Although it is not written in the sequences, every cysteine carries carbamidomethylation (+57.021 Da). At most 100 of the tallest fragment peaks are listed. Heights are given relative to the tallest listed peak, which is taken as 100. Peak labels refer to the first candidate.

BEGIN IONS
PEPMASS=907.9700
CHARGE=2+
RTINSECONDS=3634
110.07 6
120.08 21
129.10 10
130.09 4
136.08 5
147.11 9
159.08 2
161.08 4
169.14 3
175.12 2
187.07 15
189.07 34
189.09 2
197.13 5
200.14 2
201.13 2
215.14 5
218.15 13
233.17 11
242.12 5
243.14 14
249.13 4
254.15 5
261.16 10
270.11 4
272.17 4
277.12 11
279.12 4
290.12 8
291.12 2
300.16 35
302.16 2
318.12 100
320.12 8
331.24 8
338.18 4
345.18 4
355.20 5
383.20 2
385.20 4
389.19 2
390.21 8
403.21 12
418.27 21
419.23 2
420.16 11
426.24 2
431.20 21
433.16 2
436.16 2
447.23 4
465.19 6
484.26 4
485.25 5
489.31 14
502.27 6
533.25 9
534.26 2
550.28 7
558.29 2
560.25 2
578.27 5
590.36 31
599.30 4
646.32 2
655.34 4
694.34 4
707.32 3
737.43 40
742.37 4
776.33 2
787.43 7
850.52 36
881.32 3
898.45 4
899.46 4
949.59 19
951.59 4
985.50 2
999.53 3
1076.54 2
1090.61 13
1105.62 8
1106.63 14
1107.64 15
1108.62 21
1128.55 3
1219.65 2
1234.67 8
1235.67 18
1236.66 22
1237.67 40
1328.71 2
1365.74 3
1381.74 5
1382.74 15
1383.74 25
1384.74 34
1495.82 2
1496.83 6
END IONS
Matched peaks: [(147.11, "y1 +K"), (218.15, "y2 +A"), (331.24, "y3 +L"), (418.27, "y4 +S"), (489.31, "y5 +A"), (590.36, "y6 +T"), (737.43, "y7 +F"), (850.52, "y8 +L"), (949.59, "y9 +V"), (189.07, "b2 +MG"), (129.10, "y1-H2O"), (130.09, "y1-NH3"), (200.14, "y2-H2O"), (201.13, "y2-NH3"), (161.08, "a2"), (899.46, "precursor-NH3^2"), (254.15, "ASL-H2O internal"), (272.17, "ASL internal"), (390.21, "LFE internal"), (120.08, "imm F")]
First choice: MGQLFECVLFTASLAK
Confidence: 98%
Modifications: only the fixed ones | Elemental formula: C82H131N19O23S2 | Calculated mass: 1813.9107 Da | Error: +8.1 ppm | Share of listed intensity explained: 29% | Source protein: CTD small phosphatase-like protein (CTDSPL, O15194) | Protein positions: 158-173 | Protein's organism: Homo sapiens | Measured neutral mass: 1813.925 Da

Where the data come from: The sample was obtained from Homo sapiens. Digestion of the proteins employed trypsin. Fragmentation method: HCD.